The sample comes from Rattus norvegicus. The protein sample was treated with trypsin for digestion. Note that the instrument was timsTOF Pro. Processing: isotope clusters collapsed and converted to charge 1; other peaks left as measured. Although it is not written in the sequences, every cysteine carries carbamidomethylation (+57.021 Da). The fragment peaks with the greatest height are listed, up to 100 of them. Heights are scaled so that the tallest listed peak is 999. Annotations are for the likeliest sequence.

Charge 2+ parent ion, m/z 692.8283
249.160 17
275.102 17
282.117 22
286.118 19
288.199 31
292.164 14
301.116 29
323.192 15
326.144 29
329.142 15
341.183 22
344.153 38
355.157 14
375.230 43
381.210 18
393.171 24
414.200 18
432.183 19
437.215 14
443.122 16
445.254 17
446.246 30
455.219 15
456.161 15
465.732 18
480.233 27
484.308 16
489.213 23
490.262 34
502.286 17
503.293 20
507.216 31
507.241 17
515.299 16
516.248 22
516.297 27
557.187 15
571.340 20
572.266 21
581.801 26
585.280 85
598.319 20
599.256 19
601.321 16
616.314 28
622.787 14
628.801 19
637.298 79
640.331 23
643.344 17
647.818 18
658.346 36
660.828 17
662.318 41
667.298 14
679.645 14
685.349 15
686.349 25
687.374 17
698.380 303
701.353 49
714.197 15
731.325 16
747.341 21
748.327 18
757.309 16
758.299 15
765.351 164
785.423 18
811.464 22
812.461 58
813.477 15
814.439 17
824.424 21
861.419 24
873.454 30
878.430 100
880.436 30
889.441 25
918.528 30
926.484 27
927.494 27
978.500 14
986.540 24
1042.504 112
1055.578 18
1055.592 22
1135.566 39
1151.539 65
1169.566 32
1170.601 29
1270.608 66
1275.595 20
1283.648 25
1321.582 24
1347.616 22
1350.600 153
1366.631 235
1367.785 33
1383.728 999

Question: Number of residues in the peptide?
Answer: Residue count: 11.

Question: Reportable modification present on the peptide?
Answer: Yes, oxidation on M7.

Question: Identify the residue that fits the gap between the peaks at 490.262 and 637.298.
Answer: With a residue mass of 147.035, methionine (M) with oxidation matches the gap of 147.036.

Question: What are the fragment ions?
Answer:
288.199  y2
375.230  y3
490.262  y4
637.298  y5
765.351  y6
878.430  y7
1169.566  y9
585.280  y9^2+
1270.608  y10
344.153  b3
507.216  b4
701.353  y6-CH4SO
747.341  y6-H2O
748.327  y6-NH3
814.439  y7-CH4SO
861.419  y7-NH3
1151.539  y9-H2O
326.144  b3-H2O
489.213  b4-H2O
731.325  b6-NH3
660.828  precursor-CH4SO^2+
393.171  internal TQY

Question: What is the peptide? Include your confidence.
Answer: NTQYLQM[Oxidation]DSLR
Reliability: 99%
Lower-ranked matches: -

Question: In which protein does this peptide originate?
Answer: RCG58847 (rCG_58847, A6KUT5), residues 96 to 106; the same sequence is also encoded elsewhere (other genes: 2).

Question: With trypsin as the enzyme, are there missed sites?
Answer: No missed sites.